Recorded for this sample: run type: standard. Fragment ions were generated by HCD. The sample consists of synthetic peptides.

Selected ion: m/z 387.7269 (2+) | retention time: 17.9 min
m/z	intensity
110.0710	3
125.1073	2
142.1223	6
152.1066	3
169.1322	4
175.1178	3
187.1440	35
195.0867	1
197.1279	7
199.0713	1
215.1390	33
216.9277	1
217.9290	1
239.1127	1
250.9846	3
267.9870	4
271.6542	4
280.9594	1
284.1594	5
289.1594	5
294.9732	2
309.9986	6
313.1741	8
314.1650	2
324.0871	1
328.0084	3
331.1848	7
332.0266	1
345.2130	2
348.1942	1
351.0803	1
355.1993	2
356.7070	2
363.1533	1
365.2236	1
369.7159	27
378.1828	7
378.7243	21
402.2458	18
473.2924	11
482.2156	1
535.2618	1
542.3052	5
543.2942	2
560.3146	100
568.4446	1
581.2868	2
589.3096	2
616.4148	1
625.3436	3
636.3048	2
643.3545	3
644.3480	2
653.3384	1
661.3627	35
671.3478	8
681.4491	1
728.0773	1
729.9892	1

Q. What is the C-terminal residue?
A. Arginine, symbol R.

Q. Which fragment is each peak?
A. y1 +R 175.1178 | y2 +N 289.1594 | y3 +L 402.2458 | y5 +SA 560.3146 | y6 +T 661.3627 | y6^2 331.1848 | b2 +LT 215.1390 | y5-18 542.3052 | y5-18^2 271.6542 | y6-18 643.3545 | b2-18 197.1279 | b3-18 284.1594 | b4-18 355.1993 | a2 187.1440 | parent-18^2 378.7243

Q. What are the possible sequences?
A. LTSALNR, 99%